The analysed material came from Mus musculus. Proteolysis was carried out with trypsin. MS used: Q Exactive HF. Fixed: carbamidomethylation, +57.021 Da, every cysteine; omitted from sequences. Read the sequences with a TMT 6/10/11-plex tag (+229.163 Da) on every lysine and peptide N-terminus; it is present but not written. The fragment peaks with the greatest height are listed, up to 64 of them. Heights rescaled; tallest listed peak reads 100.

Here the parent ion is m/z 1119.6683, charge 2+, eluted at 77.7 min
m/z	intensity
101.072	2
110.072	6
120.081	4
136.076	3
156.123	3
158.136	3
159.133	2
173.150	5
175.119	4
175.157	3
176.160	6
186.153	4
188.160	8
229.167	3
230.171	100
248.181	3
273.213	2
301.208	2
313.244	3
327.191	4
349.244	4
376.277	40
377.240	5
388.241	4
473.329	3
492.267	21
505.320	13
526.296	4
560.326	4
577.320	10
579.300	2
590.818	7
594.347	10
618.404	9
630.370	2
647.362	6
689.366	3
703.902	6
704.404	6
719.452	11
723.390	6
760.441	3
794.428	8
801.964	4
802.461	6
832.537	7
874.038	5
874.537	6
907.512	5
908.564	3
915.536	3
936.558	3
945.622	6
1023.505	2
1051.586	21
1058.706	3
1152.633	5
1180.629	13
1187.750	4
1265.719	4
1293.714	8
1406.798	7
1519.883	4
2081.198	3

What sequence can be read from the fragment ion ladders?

The precursor m/z of 1119.6683 at charge 2+ translates to a neutral mass of 2237.322 Da.

y ladder (C-terminus first), start = water + proton (19.018):
y1 376.277: +357.259 = K(+229.16)
y2 505.320: +129.043 = E
y3 618.404: +113.084 = L/I
y4 719.452: +101.048 = T
y5 832.537: +113.085 = L/I
y6 945.622: +113.085 = L/I
y7 1058.706: +113.084 = L/I
y8 1187.750: +129.044 = E
Final y -> MH+: 1050.58 = an unresolved gap

For the b series, read from the N-terminus and start from a proton (1.007):
b1 377.240: +376.233 = F with the terminal +229.16
b2 492.267: +115.027 = D
b3 579.300: +87.033 = S
b4 936.558: +357.258 = K(+229.16)
b5 1051.586: +115.028 = D
b6 1180.629: +129.043 = E
b7 1293.714: +113.085 = L/I
b8 1406.798: +113.084 = L/I
b9 1519.883: +113.085 = L/I

Calculated mass 2237.313 Da; matched peptide FDSKDEILLTLEK. The mass differences alone cannot distinguish L from I.

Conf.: 99%
Explained peaks:
  230.171 tag ion
  376.277 y1
  492.267 b2
  1051.586 b5
  505.320 y2
  1180.629 b6
  719.452 y4
  618.404 y3
  1293.714 b7
  832.537 y5
  590.818 b6²⁺
  1406.798 b8
  945.622 y6
  704.404 b8²⁺ isotope
  874.537 y11²⁺ isotope
  802.461 b10-NH3²⁺
  703.902 b8²⁺
  647.362 b7²⁺
  377.240 b1
  1152.633 a6
  874.038 y11²⁺
  1265.719 a7
  120.081 imm F
  1519.883 b9
  801.964 b10-H2O²⁺
  349.244 a1
  1187.750 y8
  560.326 int. DSK
  689.366 int. SKDE
  760.441 b9²⁺
  936.558 b4
  908.564 a4
  1058.706 y7
  579.300 b3